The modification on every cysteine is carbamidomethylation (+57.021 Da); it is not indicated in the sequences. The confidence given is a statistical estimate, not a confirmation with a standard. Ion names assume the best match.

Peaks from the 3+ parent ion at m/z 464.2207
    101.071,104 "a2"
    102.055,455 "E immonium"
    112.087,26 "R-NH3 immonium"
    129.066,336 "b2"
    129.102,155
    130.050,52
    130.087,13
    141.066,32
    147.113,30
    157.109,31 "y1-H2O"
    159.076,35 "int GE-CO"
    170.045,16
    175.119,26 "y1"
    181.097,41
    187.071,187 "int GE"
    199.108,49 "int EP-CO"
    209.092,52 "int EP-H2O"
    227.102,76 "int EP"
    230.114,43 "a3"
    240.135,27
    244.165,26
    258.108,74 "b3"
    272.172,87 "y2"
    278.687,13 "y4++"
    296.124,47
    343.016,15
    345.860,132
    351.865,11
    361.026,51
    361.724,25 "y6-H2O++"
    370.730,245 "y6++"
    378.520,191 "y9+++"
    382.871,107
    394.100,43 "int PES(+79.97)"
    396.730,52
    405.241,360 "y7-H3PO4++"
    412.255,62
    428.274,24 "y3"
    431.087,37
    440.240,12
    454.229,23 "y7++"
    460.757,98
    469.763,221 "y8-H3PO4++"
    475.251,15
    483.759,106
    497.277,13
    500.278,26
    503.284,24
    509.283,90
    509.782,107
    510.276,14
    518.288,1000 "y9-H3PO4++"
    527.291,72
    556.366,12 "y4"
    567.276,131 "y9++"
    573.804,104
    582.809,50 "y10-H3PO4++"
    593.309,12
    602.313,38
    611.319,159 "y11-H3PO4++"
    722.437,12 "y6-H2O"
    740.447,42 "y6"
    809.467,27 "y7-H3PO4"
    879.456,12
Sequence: AGEPES(+79.97)PSKRPR, 98%
Modifications: phosphorylation on S6; Formula: C54H92N19O22P; Monoisotopic mass: 1389.6402 Da; Cleavages seen: 8 of 11; Organism: Xenopus tropicalis

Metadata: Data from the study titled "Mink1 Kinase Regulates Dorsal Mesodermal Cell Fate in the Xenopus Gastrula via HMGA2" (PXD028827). The sample under study is from Xenopus tropicalis. Sample details: material: whole embryo lysate, soluble fraction; genotype: wild type; treatment: uninjected control; time: stage 10. The spectra were recorded on LTQ Orbitrap Elite.